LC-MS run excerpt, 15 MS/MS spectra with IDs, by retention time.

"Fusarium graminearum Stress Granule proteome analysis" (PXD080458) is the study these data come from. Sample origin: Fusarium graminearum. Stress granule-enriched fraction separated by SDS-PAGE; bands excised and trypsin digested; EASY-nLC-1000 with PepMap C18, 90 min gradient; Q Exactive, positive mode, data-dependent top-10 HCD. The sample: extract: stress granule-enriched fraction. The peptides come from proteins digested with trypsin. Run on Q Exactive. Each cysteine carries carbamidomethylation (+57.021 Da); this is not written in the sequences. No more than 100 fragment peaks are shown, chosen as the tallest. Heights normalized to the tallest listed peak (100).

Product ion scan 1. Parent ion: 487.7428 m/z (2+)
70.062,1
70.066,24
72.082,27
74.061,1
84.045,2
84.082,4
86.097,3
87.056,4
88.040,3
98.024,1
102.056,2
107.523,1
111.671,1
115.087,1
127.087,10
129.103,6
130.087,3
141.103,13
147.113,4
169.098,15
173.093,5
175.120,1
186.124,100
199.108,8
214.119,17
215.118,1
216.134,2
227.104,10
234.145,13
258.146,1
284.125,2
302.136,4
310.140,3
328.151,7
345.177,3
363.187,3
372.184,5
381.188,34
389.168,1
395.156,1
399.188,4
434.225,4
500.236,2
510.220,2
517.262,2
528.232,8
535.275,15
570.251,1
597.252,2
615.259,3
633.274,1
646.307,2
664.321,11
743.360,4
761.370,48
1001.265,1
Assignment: NVPETAESK (near certain)
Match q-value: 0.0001
Fragment annotation:
147.113  y1
234.145  y2
363.187  y3
434.225  y4
535.275  y5
664.321  y6
761.370  y7
381.188  y7++
214.119  b2
129.103  y1-H2O
130.087  y1-NH3
216.134  y2-H2O
345.177  y3-H2O
517.262  y5-H2O
646.307  y6-H2O
743.360  y7-H2O
372.184  y7-H2O++
87.056  a1
186.124  a2
173.093  internal TA
199.108  internal PE-CO
227.104  internal PE
284.125  internal ETA-H2O
302.136  internal ETA
310.140  internal PET-H2O
328.151  internal PET
389.168  internal TAES
399.188  internal PETA
528.232  internal PETAE
615.259  internal PETAES
70.066  immonium P
72.082  immonium V
74.061  immonium T
84.045  immonium E-H2O
84.082  immonium K-NH3
102.056  immonium E

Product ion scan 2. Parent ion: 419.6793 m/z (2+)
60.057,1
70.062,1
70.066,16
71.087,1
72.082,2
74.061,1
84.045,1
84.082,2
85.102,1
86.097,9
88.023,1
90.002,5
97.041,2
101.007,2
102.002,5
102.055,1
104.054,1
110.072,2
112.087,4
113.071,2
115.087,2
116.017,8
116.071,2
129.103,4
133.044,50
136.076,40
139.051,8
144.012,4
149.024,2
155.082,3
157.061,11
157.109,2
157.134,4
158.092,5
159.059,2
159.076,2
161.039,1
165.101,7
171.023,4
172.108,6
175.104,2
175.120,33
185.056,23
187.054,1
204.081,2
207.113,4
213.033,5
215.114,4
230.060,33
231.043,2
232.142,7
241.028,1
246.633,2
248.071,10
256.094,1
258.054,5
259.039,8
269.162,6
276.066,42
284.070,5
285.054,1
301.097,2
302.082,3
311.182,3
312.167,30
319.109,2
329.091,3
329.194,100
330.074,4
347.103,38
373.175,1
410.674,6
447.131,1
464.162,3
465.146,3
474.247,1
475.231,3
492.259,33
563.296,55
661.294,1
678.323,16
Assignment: CDAYPGR (near certain)
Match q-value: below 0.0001
Fragment annotation:
175.120  y1
232.142  y2
329.194  y3
492.259  y4
246.633  y4++
563.296  y5
678.323  y6
276.066  b2
347.103  b3
157.109  y1-H2O
158.092  y1-NH3
215.114  y2-NH3
311.182  y3-H2O
312.167  y3-NH3
474.247  y4-H2O
475.231  y4-NH3
661.294  y6-NH3
258.054  b2-H2O
329.091  b3-H2O
133.044  a1
248.071  a2
319.109  a3
410.674  p-H2O++
155.082  internal PG
70.066  immonium P
112.087  immonium R-NH3
136.076  immonium Y

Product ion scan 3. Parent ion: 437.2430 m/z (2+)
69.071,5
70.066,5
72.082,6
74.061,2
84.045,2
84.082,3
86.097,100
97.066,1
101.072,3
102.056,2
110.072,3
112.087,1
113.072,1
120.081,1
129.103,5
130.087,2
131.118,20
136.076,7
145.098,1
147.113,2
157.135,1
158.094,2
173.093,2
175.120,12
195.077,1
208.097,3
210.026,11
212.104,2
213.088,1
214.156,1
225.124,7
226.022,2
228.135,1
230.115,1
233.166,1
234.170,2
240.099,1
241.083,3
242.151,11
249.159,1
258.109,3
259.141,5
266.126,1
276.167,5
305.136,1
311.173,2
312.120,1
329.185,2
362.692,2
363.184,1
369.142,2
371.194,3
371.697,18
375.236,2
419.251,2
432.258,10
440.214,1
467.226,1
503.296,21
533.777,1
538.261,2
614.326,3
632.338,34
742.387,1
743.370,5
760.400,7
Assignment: IQEAGVTR (near certain)
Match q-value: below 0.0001
Fragment annotation:
175.120  y1
276.167  y2
375.236  y3
432.258  y4
503.296  y5
632.338  y6
760.400  y7
242.151  b2
371.194  b3
158.094  y1-NH3
259.141  y2-NH3
614.326  y6-H2O
742.387  y7-H2O
743.370  y7-NH3
371.697  y7-H2O++
225.124  b2-NH3
214.156  a2
228.135  internal AGV
230.115  internal QE-CO
240.099  internal QE-H2O
258.109  internal QE
329.185  internal AGVT
72.082  immonium V
74.061  immonium T
84.045  immonium E-H2O
86.097  immonium L/I
101.072  immonium Q
102.056  immonium E
112.087  immonium R-NH3

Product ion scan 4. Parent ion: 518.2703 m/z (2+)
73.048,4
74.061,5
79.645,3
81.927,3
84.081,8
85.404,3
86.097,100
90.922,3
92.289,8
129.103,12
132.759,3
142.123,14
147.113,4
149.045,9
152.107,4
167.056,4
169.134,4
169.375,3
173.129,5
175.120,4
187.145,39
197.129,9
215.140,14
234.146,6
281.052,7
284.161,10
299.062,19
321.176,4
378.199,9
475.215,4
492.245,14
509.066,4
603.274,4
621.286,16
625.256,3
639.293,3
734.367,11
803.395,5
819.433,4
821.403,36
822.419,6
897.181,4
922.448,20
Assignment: ITSLENGSSK (near certain)
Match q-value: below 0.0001
Fragment annotation:
147.113  y1
234.146  y2
321.176  y3
378.199  y4
492.245  y5
621.286  y6
734.367  y7
821.403  y8
922.448  y9
215.140  b2
129.103  y1-H2O
475.215  y5-NH3
603.274  y6-H2O
803.395  y8-H2O
197.129  b2-H2O
284.161  b3-H2O
187.145  a2
74.061  immonium T
84.081  immonium K-NH3
86.097  immonium L/I

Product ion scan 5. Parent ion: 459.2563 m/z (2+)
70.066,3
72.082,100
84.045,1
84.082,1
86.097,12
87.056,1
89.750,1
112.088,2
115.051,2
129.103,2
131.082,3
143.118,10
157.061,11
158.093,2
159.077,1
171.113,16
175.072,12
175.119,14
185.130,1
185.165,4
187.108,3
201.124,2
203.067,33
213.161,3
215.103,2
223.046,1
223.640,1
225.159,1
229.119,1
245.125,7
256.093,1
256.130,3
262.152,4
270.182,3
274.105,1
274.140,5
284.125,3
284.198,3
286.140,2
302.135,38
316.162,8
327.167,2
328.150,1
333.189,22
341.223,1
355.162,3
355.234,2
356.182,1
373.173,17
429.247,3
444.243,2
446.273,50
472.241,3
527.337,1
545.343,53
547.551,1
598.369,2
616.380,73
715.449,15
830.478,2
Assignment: SDVAVIASR (near certain)
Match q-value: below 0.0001
Fragment annotation:
175.119  y1
262.152  y2
333.189  y3
446.273  y4
223.640  y4++
545.343  y5
616.380  y6
715.449  y7
830.478  y8
203.067  b2
302.135  b3
373.173  b4
472.241  b5
158.093  y1-NH3
245.125  y2-NH3
316.162  y3-NH3
429.247  y4-NH3
527.337  y5-H2O
598.369  y6-H2O
284.125  b3-H2O
355.162  b4-H2O
175.072  a2
274.140  a3
444.243  a5
131.082  internal AS-CO
143.118  internal VA-CO
159.077  internal AS
171.113  internal VA
185.130  internal IA
185.165  internal VI-CO
187.108  internal DV-CO
213.161  internal VI
215.103  internal DV
270.182  internal VAV
284.198  internal AVI
286.140  internal DVA
355.234  internal AVIA
72.082  immonium V
86.097  immonium L/I
112.088  immonium R-NH3

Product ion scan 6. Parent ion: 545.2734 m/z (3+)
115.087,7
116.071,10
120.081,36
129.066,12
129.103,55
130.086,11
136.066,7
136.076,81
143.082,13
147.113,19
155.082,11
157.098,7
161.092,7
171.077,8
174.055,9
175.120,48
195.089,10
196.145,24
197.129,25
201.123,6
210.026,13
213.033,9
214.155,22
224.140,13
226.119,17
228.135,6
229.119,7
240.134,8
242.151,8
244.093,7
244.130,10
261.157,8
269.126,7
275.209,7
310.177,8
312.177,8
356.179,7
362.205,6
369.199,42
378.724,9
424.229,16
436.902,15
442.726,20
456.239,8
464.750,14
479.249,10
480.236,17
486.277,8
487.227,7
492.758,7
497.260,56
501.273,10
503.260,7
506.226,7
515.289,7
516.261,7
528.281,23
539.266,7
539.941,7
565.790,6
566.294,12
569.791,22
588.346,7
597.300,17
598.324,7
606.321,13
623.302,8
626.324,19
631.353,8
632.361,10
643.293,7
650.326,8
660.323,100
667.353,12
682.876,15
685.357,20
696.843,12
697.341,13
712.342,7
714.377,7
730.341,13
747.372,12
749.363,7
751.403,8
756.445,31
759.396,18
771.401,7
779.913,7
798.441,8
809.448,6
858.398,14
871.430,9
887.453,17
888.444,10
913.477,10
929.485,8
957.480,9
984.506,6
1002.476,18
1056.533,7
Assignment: QLFDKDQVYQGHR (near certain)
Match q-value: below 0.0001
Fragment annotation:
175.120  y1
312.177  y2
369.199  y3
497.260  y4
660.323  y5
759.396  y6
887.453  y7
1002.476  y8
565.790  y9++
623.302  y10++
696.843  y11++
242.151  b2
747.372  b6
730.341  b12++
479.249  y4-H2O
480.236  y4-NH3
643.293  y5-NH3
224.140  b2-H2O
487.227  b4-NH3
858.398  b7-NH3
957.480  b8-NH3
214.155  a2
539.266  p-H2O+++
195.089  internal GH
228.135  internal QV
244.093  internal DQ
244.130  internal DK
506.226  internal FDKD
120.081  immonium F
136.076  immonium Y
697.341  y11++ isotope

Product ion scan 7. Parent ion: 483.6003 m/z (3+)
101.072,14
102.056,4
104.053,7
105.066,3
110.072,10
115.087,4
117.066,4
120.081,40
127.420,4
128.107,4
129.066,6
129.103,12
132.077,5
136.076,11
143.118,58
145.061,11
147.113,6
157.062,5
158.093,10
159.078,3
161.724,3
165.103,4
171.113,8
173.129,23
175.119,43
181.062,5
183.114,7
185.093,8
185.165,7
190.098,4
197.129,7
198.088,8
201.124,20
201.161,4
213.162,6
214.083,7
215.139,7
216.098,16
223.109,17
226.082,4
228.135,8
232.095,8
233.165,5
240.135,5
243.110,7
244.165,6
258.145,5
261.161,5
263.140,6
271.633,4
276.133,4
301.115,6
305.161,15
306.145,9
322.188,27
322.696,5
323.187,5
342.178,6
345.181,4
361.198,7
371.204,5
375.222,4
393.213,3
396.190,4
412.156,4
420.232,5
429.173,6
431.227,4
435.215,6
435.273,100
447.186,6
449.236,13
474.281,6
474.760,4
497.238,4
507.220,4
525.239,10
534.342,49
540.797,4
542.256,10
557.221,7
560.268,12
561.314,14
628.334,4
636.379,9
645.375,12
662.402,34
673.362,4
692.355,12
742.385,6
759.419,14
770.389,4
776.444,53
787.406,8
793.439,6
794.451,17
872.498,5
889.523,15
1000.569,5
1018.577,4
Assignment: ISGSSQLNQVIFR (near certain)
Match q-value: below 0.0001
Fragment annotation:
175.119  y1
322.188  y2
435.273  y3
534.342  y4
662.402  y5
776.444  y6
889.523  y7
201.124  b2
258.145  b3
345.181  b4
560.268  b6
673.362  b7
787.406  b8
158.093  y1-NH3
305.161  y2-NH3
645.375  y5-NH3
323.187  y5-NH3++
759.419  y6-NH3
872.498  y7-NH3
1000.569  y8-NH3
183.114  b2-H2O
240.135  b3-H2O
542.256  b6-H2O
173.129  a2
117.066  internal SG-CO
145.061  internal SG
185.165  internal VI-CO
198.088  internal SQ-H2O
213.162  internal VI
214.083  internal SGS-H2O
216.098  internal SQ
228.135  internal LN
232.095  internal SGS
233.165  internal IF-CO
243.110  internal NQ
261.161  internal IF
342.178  internal NQV
101.072  immonium Q
120.081  immonium F

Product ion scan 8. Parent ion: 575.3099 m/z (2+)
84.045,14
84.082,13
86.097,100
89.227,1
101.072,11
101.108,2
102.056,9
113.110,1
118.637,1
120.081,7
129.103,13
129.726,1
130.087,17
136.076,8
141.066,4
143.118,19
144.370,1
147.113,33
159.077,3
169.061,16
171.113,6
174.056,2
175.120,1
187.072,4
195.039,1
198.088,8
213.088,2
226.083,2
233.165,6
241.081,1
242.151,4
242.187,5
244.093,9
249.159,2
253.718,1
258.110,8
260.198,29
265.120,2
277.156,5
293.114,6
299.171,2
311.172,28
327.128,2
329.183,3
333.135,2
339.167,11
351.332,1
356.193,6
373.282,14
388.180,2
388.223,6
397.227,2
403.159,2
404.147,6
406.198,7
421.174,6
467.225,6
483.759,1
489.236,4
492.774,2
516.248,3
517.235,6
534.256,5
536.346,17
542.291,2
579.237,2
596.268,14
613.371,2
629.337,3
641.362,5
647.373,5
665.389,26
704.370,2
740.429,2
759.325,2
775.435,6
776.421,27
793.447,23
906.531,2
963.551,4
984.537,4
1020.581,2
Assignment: EGGLQEYLLK (near certain)
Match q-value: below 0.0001
Fragment annotation:
147.113  y1
260.198  y2
373.282  y3
536.346  y4
665.389  y5
793.447  y6
397.227  y6++
906.531  y7
963.551  y8
1020.581  y9
187.072  b2
244.093  b3
129.103  y1-H2O
130.087  y1-NH3
242.187  y2-H2O
647.373  y5-H2O
775.435  y6-H2O
776.421  y6-NH3
388.223  y6-H2O++
169.061  b2-H2O
226.083  b3-H2O
339.167  b4-H2O
467.225  b5-H2O
596.268  b6-H2O
759.325  b7-H2O
102.056  a1
159.077  a2
143.118  internal GL-CO
171.113  internal GL
242.151  internal LQ
249.159  internal YL-CO
258.110  internal QE
265.120  internal EY-CO
277.156  internal YL
293.114  internal EY
299.171  internal GLQ
356.193  internal GGLQ
403.159  internal QEY-H2O
406.198  internal EYL
421.174  internal QEY
534.256  internal LQEY
84.045  immonium E-H2O
84.082  immonium K-NH3
86.097  immonium L/I
101.072  immonium Q
101.108  immonium K
136.076  immonium Y

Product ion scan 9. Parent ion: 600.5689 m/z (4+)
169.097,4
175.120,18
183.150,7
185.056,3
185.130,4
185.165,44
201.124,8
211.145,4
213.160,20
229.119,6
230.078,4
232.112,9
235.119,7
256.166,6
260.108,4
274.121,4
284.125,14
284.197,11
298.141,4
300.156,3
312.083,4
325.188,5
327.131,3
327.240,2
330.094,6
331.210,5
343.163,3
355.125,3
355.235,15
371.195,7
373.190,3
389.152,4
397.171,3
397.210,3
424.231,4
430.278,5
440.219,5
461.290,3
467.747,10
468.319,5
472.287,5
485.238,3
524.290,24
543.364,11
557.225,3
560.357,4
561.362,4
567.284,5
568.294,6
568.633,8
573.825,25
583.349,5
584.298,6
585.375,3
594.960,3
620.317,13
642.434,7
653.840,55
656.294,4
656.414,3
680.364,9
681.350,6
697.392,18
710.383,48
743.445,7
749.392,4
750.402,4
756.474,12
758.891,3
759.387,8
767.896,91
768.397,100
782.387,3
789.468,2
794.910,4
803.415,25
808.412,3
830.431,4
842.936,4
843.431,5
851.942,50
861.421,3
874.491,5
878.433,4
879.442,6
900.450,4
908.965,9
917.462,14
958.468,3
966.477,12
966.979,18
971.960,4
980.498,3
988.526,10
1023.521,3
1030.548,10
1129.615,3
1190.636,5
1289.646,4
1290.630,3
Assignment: VIAAIDNPADICVISARPYGQR (near certain)
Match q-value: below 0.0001
Fragment annotation:
175.120  y1
620.317  y5
424.231  y7++
467.747  y8++
524.290  y9++
573.825  y10++
653.840  y11++
710.383  y12++
767.896  y13++
803.415  y14++
851.942  y15++
568.294  y15+++
908.965  y16++
966.477  y17++
213.160  b2
284.197  b3
355.235  b4
468.319  b5
583.349  b6
697.392  b7
759.387  y6-NH3
830.431  y7-NH3
917.462  y8-NH3
1030.548  y9-NH3
1129.615  y10-NH3
1289.646  y11-NH3
758.891  y13-H2O++
842.936  y15-H2O++
843.431  y15-NH3++
900.450  y16-NH3++
680.364  b7-NH3
185.165  a2
327.240  a4
169.097  internal PA
185.130  internal IA
201.124  internal IS
229.119  internal ID
230.078  internal DN
232.112  internal CV-CO
256.166  internal IAA
260.108  internal CV
274.121  internal IC
284.125  internal PAD
300.156  internal AID
327.131  internal DNP
343.163  internal IDN
371.195  internal AAID
373.190  internal ICV
389.152  internal DIC
397.210  internal PADI
440.219  internal IDNP
568.633  y15+++ isotope
768.397  y13++ isotope
966.979  y17++ isotope

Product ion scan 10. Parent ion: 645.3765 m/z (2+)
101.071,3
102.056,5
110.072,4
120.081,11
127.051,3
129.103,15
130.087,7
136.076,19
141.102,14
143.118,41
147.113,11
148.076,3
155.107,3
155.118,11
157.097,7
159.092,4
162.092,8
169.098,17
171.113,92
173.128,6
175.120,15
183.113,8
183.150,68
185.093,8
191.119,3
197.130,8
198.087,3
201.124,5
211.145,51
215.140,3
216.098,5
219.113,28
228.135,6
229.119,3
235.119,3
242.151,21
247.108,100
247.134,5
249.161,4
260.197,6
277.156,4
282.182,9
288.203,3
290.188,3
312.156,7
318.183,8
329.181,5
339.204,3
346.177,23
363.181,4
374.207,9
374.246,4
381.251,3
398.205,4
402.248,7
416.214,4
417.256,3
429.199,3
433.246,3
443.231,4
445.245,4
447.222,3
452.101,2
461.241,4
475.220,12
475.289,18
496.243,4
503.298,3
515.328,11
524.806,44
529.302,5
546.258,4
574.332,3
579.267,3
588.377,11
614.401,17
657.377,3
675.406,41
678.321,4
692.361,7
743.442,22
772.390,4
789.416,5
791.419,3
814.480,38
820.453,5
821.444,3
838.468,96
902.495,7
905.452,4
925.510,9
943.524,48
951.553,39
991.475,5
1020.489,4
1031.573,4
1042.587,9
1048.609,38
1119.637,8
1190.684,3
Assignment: VAAPLYSLTNIK (near certain)
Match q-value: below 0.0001
Fragment annotation:
147.113  y1
260.197  y2
374.246  y3
475.289  y4
588.377  y5
675.406  y6
838.468  y7
951.553  y8
1048.609  y9
524.806  y9++
1119.637  y10
1190.684  y11
171.113  b2
242.151  b3
339.204  b4
129.103  y1-H2O
130.087  y1-NH3
820.453  y7-H2O
821.444  y7-NH3
1031.573  y9-NH3
143.118  a2
282.182  internal APL
329.181  internal LTN
374.207  internal PLY
416.214  internal SLTN
445.245  internal APLY
461.241  internal PLYS
136.076  immonium Y

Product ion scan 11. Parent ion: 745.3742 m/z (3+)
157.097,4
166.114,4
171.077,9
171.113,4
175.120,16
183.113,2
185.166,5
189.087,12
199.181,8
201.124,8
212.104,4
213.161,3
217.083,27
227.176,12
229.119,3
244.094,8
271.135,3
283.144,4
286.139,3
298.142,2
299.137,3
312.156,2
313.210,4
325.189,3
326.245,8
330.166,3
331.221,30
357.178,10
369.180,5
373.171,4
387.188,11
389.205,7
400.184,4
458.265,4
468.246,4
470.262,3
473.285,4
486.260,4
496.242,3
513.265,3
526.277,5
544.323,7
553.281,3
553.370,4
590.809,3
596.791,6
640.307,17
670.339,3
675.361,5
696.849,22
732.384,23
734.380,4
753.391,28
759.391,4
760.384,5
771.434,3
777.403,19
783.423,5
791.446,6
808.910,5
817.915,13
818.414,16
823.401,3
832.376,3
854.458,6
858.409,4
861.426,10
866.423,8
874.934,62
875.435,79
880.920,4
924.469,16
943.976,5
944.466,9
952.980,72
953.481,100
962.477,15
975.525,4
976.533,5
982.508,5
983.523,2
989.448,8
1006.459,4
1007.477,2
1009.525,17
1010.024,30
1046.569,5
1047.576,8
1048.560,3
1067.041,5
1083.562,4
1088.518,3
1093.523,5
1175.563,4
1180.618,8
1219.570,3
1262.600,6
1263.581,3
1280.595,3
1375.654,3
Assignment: TDIGVNELLSSVGGDAYPDRR (near certain)
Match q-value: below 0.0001
Fragment annotation:
175.120  y1
331.221  y2
166.114  y2++
777.403  y6
389.205  y6++
596.791  y11++
640.307  y12++
696.849  y13++
753.391  y14++
817.915  y15++
874.934  y16++
924.469  y17++
952.980  y18++
1009.525  y19++
1067.041  y20++
217.083  b2
330.166  b3
387.188  b4
486.260  b5
313.210  y2-H2O
526.277  y4-NH3
759.391  y6-H2O
760.384  y6-NH3
989.448  y9-NH3
1088.518  y10-NH3
1375.654  y13-NH3
808.910  y15-H2O++
866.423  y16-NH3++
943.976  y18-H2O++
944.466  y18-NH3++
312.156  b3-H2O
369.180  b4-H2O
468.246  b5-H2O
189.087  a2
458.265  a5
157.097  internal GV
171.113  internal IG
183.113  internal LS-H2O
199.181  internal LL-CO
201.124  internal LS
227.176  internal LL
229.119  internal DI
244.094  internal NE
286.139  internal DIG
357.178  internal NEL
400.184  internal GVNE
470.262  internal NELL
818.414  y15++ isotope
875.435  y16++ isotope
953.481  y18++ isotope
1010.024  y19++ isotope

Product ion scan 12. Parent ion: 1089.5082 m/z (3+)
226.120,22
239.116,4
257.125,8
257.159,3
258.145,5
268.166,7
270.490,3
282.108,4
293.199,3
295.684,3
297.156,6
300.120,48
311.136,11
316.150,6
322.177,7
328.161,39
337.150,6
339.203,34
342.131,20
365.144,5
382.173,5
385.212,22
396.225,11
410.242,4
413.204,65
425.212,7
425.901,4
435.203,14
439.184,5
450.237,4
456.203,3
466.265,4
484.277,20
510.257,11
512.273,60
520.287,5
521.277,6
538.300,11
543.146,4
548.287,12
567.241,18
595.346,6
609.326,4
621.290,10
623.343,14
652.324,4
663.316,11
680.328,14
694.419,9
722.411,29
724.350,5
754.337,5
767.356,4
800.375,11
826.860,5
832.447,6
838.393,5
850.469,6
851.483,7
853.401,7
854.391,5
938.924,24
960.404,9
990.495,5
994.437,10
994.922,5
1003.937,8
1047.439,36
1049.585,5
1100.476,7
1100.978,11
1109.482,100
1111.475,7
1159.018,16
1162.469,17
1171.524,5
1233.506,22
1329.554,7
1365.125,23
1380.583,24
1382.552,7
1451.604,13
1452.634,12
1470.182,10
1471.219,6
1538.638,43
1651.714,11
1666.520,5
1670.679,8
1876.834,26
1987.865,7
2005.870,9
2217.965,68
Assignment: AQQPLPSDLVPDEPQISAFADSCHDLCQK (near certain)
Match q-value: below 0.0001
Fragment annotation:
435.203  y3
548.287  y4
663.316  y5
800.375  y6
960.404  y7
1047.439  y8
1162.469  y9
1233.506  y10
1380.583  y11
1451.604  y12
1538.638  y13
1651.714  y14
1876.834  y16
938.924  y16++
2005.870  y17
2217.965  y19
1109.482  y19++
1159.018  y20++
1365.125  y24++
1470.182  y26++
328.161  b3
425.212  b4
538.300  b5
258.145  y2-NH3
1987.865  y17-H2O
994.437  y17-H2O++
994.922  y17-NH3++
1100.476  y19-H2O++
1100.978  y19-NH3++
311.136  b3-NH3
520.287  b5-H2O
521.277  b5-NH3
226.120  internal QP
257.125  internal QQ
282.108  internal PSD-H2O
300.120  internal PSD
316.150  internal SDL
339.203  internal QPL
342.131  internal PDE
413.204  internal LPSD
439.184  internal PDEP
510.257  internal PLPSD
512.273  internal PSDLV
567.241  internal PDEPQ
609.326  internal PSDLVP
623.343  internal PLPSDL
680.328  internal PDEPQI

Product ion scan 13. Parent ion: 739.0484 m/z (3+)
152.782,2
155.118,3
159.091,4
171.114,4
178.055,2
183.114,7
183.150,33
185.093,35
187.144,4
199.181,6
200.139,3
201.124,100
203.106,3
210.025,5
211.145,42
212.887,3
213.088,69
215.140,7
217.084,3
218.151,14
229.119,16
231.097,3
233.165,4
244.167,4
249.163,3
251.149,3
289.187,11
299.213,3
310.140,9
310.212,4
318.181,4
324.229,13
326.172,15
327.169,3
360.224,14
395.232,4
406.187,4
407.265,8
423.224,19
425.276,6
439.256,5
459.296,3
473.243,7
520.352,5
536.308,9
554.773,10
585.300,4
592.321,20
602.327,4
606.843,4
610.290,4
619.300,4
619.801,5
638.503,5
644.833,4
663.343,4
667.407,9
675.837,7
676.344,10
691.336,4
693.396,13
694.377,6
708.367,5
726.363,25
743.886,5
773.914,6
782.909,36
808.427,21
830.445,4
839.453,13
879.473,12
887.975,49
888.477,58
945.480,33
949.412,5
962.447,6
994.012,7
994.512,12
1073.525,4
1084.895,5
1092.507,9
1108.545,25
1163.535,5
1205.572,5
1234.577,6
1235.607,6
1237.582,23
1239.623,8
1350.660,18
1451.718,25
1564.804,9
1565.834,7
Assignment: DLPDPLLTLEYHDSFVAAAK (near certain)
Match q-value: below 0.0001
Fragment annotation:
218.151  y2
289.187  y3
360.224  y4
459.296  y5
693.396  y7
808.427  y8
945.480  y9
473.243  y9++
1108.545  y10
554.773  y10++
1237.582  y11
619.300  y11++
1350.660  y12
675.837  y12++
1451.718  y13
726.363  y13++
1564.804  y14
782.909  y14++
839.453  y15++
887.975  y16++
994.012  y18++
229.119  b2
326.172  b3
200.139  y2-H2O
610.290  y11-H2O++
830.445  y15-H2O++
879.473  y16-NH3++
201.124  a2
171.114  internal VA
183.150  internal LP-CO
185.093  internal PD-CO
187.144  internal LT-CO
211.145  internal LP
213.088  internal PD
215.140  internal LT
310.140  internal PDP
318.181  internal FVA
324.229  internal PLL
423.224  internal LPDP
425.276  internal PLLT
439.256  internal DPLL
536.308  internal PDPLL
667.407  internal PLLTLE
619.801  y11++ isotope
676.344  y12++ isotope
888.477  y16++ isotope
994.512  y18++ isotope

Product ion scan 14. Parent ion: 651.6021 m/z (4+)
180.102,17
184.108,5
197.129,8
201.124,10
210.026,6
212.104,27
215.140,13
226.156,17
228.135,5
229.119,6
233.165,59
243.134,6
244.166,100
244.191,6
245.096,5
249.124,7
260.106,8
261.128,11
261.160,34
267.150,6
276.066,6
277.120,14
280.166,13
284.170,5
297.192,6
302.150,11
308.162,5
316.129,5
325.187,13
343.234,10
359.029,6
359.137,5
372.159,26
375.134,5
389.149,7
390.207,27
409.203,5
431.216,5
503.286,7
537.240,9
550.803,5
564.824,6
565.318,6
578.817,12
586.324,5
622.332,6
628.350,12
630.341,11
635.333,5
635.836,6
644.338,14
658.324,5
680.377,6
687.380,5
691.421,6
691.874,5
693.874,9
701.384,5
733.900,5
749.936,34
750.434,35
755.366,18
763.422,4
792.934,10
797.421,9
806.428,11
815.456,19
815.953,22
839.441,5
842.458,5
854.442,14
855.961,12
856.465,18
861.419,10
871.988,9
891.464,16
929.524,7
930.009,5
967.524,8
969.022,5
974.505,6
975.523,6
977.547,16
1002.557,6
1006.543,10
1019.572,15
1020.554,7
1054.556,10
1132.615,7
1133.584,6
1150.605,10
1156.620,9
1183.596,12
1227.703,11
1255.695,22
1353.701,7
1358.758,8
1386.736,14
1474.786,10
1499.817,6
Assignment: LFEIM(+15.99)PNIMGALRPIYFTHVPK (very likely)
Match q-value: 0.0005
Fragment annotation:
244.166  y2
343.234  y3
891.464  y7
749.936  y13++
815.456  y14++
871.988  y15++
977.547  y17++
261.160  b2
390.207  b3
503.286  b4
861.419  b7
974.505  b8
226.156  y2-H2O
969.022  y17-NH3++
586.324  b5-CH4SO
797.421  b7-CH4SO
233.165  a2
325.187  internal PNI
359.137  internal M(+15.99)PN
537.240  internal FEIM(+15.99)
750.434  y13++ isotope
815.953  y14++ isotope
Probably mixed in: VCDILGIESLVDEINHK/3 at m/z 652.00, with b2 260.106, y2 284.170, b3 375.134, b6 658.324, y6 755.366, y7 854.442, y8 967.524, y9 1054.556, y10 1183.596, y12 1353.701

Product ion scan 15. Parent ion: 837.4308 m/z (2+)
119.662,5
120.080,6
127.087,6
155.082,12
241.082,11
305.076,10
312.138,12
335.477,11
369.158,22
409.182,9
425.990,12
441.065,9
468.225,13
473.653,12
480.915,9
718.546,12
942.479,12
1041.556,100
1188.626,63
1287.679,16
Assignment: GPMTVFPFGIFAYAR (very likely)
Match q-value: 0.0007
Fragment annotation:
1041.556  y9
1188.626  y10
1287.679  y11
155.082  b2
369.158  b4-H2O
468.225  b5-H2O
127.087  a2
120.080  immonium F